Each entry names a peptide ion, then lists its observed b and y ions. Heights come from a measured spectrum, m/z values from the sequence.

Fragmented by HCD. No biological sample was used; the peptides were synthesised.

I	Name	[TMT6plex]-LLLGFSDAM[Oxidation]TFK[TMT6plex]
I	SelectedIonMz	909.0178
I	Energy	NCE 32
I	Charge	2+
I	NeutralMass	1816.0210
Peak,mass,Abund,Ion
1,343.254,82.0,b1
2,376.276,46.0,y1
3,456.338,100.0,b2
4,523.344,34.0,y2
5,569.422,82.0,b3
6,624.392,21.0,y3
7,626.444,35.0,b4
8,771.427,6.0,y4
9,773.512,28.0,b5
10,842.464,31.0,y5
11,860.544,13.0,b6
12,957.491,9.0,y6
13,975.571,60.0,b7
14,1044.523,14.0,y7
15,1046.608,16.0,b8
16,1191.592,7.0,y8
17,1193.644,6.0,b9
18,1248.613,33.0,y9
19,1294.691,4.0,b10
20,1361.697,18.0,y10
21,1441.760,6.0,b11
22,1474.781,18.0,y11

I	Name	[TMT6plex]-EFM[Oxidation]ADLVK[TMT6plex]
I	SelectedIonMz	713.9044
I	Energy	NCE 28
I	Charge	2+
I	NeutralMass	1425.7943
Peak,mass,Abund,Ion
1,359.213,65.0,b1
2,376.276,84.0,y1
3,475.344,22.0,y2
4,506.281,25.0,b2
5,588.428,100.0,y3
6,653.317,13.0,b3
7,703.455,17.0,y4
8,724.354,9.0,b4
9,774.492,16.0,y5
10,839.381,47.0,b5
11,921.528,5.0,y6
12,952.465,10.0,b6
13,1051.533,14.0,b7

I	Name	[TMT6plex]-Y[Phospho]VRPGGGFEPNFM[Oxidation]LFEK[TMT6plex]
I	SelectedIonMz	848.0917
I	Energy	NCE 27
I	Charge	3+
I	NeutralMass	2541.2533
Peak,mass,Abund,Ion
1,364.688,1.0,b3(2+)
2,376.276,18.0,y1
3,441.725,2.0,b5(2+)
4,470.236,4.0,b6(2+)
5,498.747,2.0,b7(2+)
6,505.318,14.0,y2
7,572.268,8.0,b2
8,635.839,18.0,y8(2+)
9,636.802,100.0,b9(2+)
10,652.387,16.0,y3
11,685.329,2.0,b10(2+)
12,728.369,6.0,b3
13,742.350,11.0,b11(2+)
14,765.471,11.0,y4
15,802.405,11.0,y11(2+)
16,825.422,2.0,b4
17,889.402,11.0,b13(2+)
18,907.953,2.0,y14(2+)
19,912.506,4.0,y5
20,945.944,7.0,b14(2+)
21,1019.478,4.0,b15(2+)
22,1059.575,4.0,y6
23,1084.000,5.0,b16(2+)
24,1270.670,12.0,y8

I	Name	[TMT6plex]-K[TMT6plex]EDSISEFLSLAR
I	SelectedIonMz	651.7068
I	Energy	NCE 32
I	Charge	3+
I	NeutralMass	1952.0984
Peak,mass,Abund,Ion
1,175.119,25.0,y1
2,246.156,1.0,y2
3,294.218,4.0,b1(2+)
4,358.739,8.0,b2(2+)
5,359.240,4.0,y3
6,416.252,100.0,b3(2+)
7,446.272,7.0,y4
8,459.768,17.0,b4(2+)
9,516.310,16.0,b5(2+)
10,559.356,6.0,y5
11,559.827,11.0,b6(2+)
12,624.348,30.0,b7(2+)
13,697.882,26.0,b8(2+)
14,706.425,12.0,y6
15,754.424,13.0,b9(2+)
16,797.940,18.0,b10(2+)
17,831.498,1.0,b3
18,835.467,5.0,y7
19,854.482,3.0,b11(2+)
20,890.001,9.0,b12(2+)
21,918.530,1.0,b4
22,922.499,16.0,y8
23,1035.583,4.0,y9
24,1122.615,30.0,y10
25,1237.642,4.0,y11
26,1366.685,2.0,y12

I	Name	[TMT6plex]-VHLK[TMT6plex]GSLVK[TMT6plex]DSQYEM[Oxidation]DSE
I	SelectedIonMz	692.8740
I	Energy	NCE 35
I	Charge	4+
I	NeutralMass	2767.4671
Peak,mass,Abund,Ion
1,148.060,53.0,y1
2,233.652,1.0,b2(2+)
3,235.092,42.0,y2
4,312.885,3.0,b4(3+)
5,329.239,24.0,b1
6,331.892,2.0,b5(3+)
7,360.903,5.0,b6(3+)
8,398.597,5.0,b7(3+)
9,431.620,3.0,b8(3+)
10,466.298,11.0,b2
11,468.823,14.0,b4(2+)
12,497.155,5.0,y4
13,497.334,4.0,b5(2+)
14,540.850,8.0,b6(2+)
15,550.706,28.0,b9(3+)
16,579.382,4.0,b3
17,589.048,70.0,b10(3+)
18,597.392,11.0,b7(2+)
19,618.059,27.0,b11(3+)
20,646.926,7.0,b8(2+)
21,660.745,100.0,b12(3+)
22,715.100,41.0,b13(3+)
23,758.114,55.0,b14(3+)
24,807.126,5.0,b15(3+)
25,845.468,9.0,b16(3+)
26,883.069,3.0,b10(2+)
27,926.585,1.0,b11(2+)
28,990.614,2.0,b12(2+)

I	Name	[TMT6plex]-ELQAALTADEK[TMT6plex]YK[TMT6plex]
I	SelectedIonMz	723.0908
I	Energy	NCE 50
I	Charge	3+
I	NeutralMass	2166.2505
Peak,mass,Abund,Ion
1,359.213,100.0,b1
2,376.276,24.0,y1
3,448.802,1.0,y3(2+)
4,472.297,47.0,b2
5,513.323,3.0,y4(2+)
6,539.339,17.0,y2
7,600.355,69.0,b3
8,671.393,45.0,b4
9,742.430,28.0,b5
10,855.514,7.0,b6
11,896.597,2.0,y3
12,956.561,2.0,b7
13,1025.640,2.0,y4
14,1140.667,2.0,y5
15,1142.625,2.0,b9
16,1211.704,1.0,y6
17,1312.751,1.0,y7

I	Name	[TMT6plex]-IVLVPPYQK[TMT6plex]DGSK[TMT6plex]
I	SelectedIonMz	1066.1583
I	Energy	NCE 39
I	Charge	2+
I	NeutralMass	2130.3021
Peak,mass,Abund,Ion
1,343.254,45.0,b1
2,376.276,6.0,y1
3,442.323,75.0,b2
4,463.308,2.0,y2
5,520.329,24.0,y3
6,555.407,100.0,b3
7,635.356,4.0,y4
8,654.475,33.0,b4
9,690.898,6.0,y8(2+)
10,739.424,21.0,y9(2+)
11,992.614,4.0,y5
12,1283.736,3.0,y7
13,1380.789,6.0,y8
14,1477.842,20.0,y9

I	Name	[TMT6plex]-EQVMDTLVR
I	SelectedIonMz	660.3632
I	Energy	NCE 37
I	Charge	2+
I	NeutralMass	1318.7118
Peak,mass,Abund,Ion
1,175.119,81.0,y1
2,274.187,7.0,y2
3,359.213,34.0,b1
4,387.271,5.0,y3
5,487.271,37.0,b2
6,488.319,100.0,y4
7,586.340,41.0,b3
8,603.346,6.0,y5
9,717.380,18.0,b4
10,734.387,12.0,y6
11,832.407,82.0,b5
12,933.455,41.0,b6
13,961.514,18.0,y8
14,1046.539,19.0,b7
15,1145.607,11.0,b8